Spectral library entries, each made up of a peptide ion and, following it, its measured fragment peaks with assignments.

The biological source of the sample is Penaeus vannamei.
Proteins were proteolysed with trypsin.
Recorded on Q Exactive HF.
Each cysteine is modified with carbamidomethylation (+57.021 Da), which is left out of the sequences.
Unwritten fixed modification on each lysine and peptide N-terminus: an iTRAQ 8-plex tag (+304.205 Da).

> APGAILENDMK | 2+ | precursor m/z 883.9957
peak 110.0717 I=14
peak 136.0760 I=9
peak 139.0867 I=13
peak 141.0933 I=31
peak 143.0988 I=3
peak 145.0996 I=7
peak 147.1100 I=28
peak 149.1167 I=13
peak 155.0811 I=3
peak 156.0769 I=3
peak 157.0973 I=6
peak 158.0809 I=3
peak 159.1040 I=10
peak 160.0880 I=4
peak 163.1113 I=4
peak 175.1194 I=10
peak 183.1128 I=4
peak 183.1498 I=6
peak 201.1241 I=3
peak 201.1829 I=11
peak 203.1837 I=32
peak 205.1905 I=17
peak 211.1434 I=4
peak 213.1590 I=3
peak 219.1935 I=9
peak 221.1943 I=25
peak 223.2009 I=12
peak 226.1185 I=6 "internal PGA"
peak 232.1417 I=4
peak 253.0793 I=16
peak 255.0858 I=3
peak 280.1636 I=3
peak 304.2234 I=10
peak 305.2065 I=21
peak 311.2084 I=4
peak 323.2180 I=9
peak 339.2037 I=6 "internal PGAI"
peak 348.2488 I=11 "a1"
peak 375.2419 I=4
peak 376.2435 I=100 "b1"
peak 381.1664 I=3
peak 404.2736 I=5
peak 418.2927 I=4
peak 420.2358 I=3
peak 430.2301 I=10
peak 442.2670 I=6
peak 451.3139 I=18 "y1"
peak 452.3072 I=2
peak 555.3550 I=3
peak 582.3528 I=17 "y2"
peak 601.3579 I=5 "b4"
peak 696.3795 I=3 "y10(2+)"
peak 697.3830 I=5 "y3"
peak 714.4443 I=4 "b5"
peak 810.3984 I=5
peak 811.4218 I=8 "y4"
peak 827.5323 I=3 "b6"
peak 940.4662 I=5 "y5"
peak 941.4562 I=3
peak 1053.5549 I=5 "y6"
peak 1087.5490 I=5
peak 1185.6215 I=2 "b9"
peak 1391.7477 I=17 "y10"
peak 1462.7874 I=9
Confidence: 99%

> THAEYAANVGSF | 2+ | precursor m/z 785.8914
peak 110.0717 I=17 "immonium H"
peak 130.0654 I=19
peak 133.0433 I=13
peak 136.0760 I=13 "immonium Y"
peak 139.0869 I=9
peak 141.0932 I=11
peak 145.0609 I=6 "internal GS"
peak 145.1000 I=11
peak 147.1100 I=11
peak 149.1167 I=10
peak 157.0971 I=8 "internal VG"
peak 159.0932 I=16
peak 159.1055 I=6
peak 163.1126 I=8
peak 166.0864 I=22 "y1"
peak 175.1194 I=21
peak 186.0878 I=8 "internal AN"
peak 186.1238 I=10 "internal NV-CO"
peak 201.1827 I=18
peak 203.1839 I=15
peak 205.1907 I=8
peak 212.1027 I=6
peak 214.1188 I=10 "internal NV"
peak 219.1931 I=13
peak 221.1945 I=11
peak 223.2005 I=7
peak 226.1191 I=9
peak 235.1076 I=10 "y2-H2O"
peak 253.0813 I=32
peak 253.1199 I=14 "y2"
peak 255.0859 I=13
peak 272.1608 I=6
peak 292.1292 I=9 "y3-H2O"
peak 305.2078 I=12
peak 307.6794 I=9
peak 323.2187 I=9
peak 338.1829 I=11
peak 341.1444 I=6
peak 358.2068 I=6
peak 372.2004 I=42
peak 388.2425 I=6
peak 406.2554 I=9 "b1"
peak 439.7345 I=20
peak 451.3136 I=10
peak 453.7321 I=74
peak 475.2529 I=6
peak 480.2457 I=6 "b6-H2O(2+)"
peak 489.2512 I=100 "b6(2+)"
peak 507.2690 I=14
peak 524.7700 I=51 "b7(2+)"
peak 543.3148 I=15 "b2"
peak 559.2814 I=12
peak 567.7937 I=8
peak 581.7915 I=47 "b8(2+)"
peak 608.8164 I=6
peak 614.3508 I=13 "b3"
peak 631.3253 I=10 "b9(2+)"
peak 635.3264 I=18
peak 678.3215 I=25
peak 743.3946 I=22 "b4"
peak 906.4567 I=15 "b5"
peak 977.4961 I=14 "b6"
peak 1048.5320 I=13 "b7"
peak 1162.5746 I=15 "b8"
Confidence: 99%

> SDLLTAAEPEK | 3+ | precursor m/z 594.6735
peak 101.0710 I=13
peak 102.0552 I=20 "immonium E"
peak 110.0713 I=79
peak 130.0498 I=14
peak 136.0754 I=37
peak 139.0861 I=15
peak 141.0927 I=28
peak 143.0984 I=17
peak 145.0989 I=32
peak 147.0762 I=13
peak 147.1095 I=28
peak 156.0764 I=90
peak 157.0964 I=12
peak 158.0806 I=18
peak 159.0908 I=35
peak 159.1036 I=16
peak 160.0872 I=21
peak 163.0986 I=13
peak 163.1099 I=15
peak 173.0919 I=14
peak 175.1191 I=24
peak 197.1280 I=12
peak 201.1816 I=54
peak 203.1829 I=30
peak 205.1898 I=16
peak 219.1922 I=58
peak 221.1938 I=34
peak 223.2004 I=17
peak 233.1294 I=12
peak 253.0780 I=19
peak 257.1237 I=25
peak 274.6880 I=11
peak 305.2072 I=35
peak 323.2173 I=31
peak 339.2082 I=36 "y3(2+)"
peak 355.0689 I=14
peak 356.0687 I=16
peak 372.1517 I=11
peak 408.7400 I=36
peak 418.2934 I=31
peak 420.2322 I=35
peak 424.7038 I=12
peak 444.2580 I=22
peak 451.3143 I=100 "y1"
peak 452.3233 I=13
peak 500.2113 I=30
peak 507.2696 I=31 "b2"
peak 548.3712 I=33
peak 551.2706 I=11
peak 580.3596 I=12 "y2"
peak 592.3593 I=16 "a3"
peak 620.3521 I=39 "b3"
peak 666.2993 I=88
peak 677.4110 I=65 "y3"
peak 727.2877 I=26
peak 733.4384 I=23 "b4"
peak 743.3083 I=11
peak 765.3638 I=22
peak 792.4150 I=11
peak 816.4731 I=25 "b5-H2O"
peak 826.3561 I=13
peak 848.4081 I=15
peak 894.4210 I=11
peak 905.5231 I=12 "b6"
Confidence: 99%